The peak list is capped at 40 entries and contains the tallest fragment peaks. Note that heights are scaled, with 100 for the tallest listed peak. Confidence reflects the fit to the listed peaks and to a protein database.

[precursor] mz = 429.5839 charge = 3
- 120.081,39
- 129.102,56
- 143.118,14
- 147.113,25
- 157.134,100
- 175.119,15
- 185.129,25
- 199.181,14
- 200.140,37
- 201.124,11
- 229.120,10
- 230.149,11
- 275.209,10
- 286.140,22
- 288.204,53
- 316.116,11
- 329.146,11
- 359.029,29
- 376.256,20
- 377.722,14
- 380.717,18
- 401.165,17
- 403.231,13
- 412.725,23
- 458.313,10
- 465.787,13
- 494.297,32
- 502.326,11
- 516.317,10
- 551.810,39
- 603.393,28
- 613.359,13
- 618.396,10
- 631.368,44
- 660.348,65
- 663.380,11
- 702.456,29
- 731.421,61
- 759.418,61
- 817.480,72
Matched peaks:
147.11: y1
275.21: y2
376.26: y3
702.46: y6
817.48: y7
465.79: y8^2+
494.30: y9^2+
551.81: y10^2+
185.13: b2
129.10: y1-H2O
157.13: a2
286.14: int(LDG)
329.15: int(DVN)
401.17: int(DGLD)
Putative peptide: ALDGLDVNITKK - 0.99
Backbone bonds with an ion: 8 of 11
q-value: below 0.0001
Measured neutral mass: 1285.730 Da
Order taken from the database: A1-L2, V7-I9

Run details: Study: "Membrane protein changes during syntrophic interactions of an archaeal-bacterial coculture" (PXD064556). Organisms in this study: Nitratidesulfovibrio vulgaris str. Hildenborough and Methanococcus maripaludis S2. The sample: treatment: monoculture; material: whole cells; medium: CCMA medium, anaerobic, 37 °C; time: stationary phase. Proteins were digested with trypsin. The measurements used Orbitrap Exploris 480 as the mass spectrometer and HCD for fragmentation.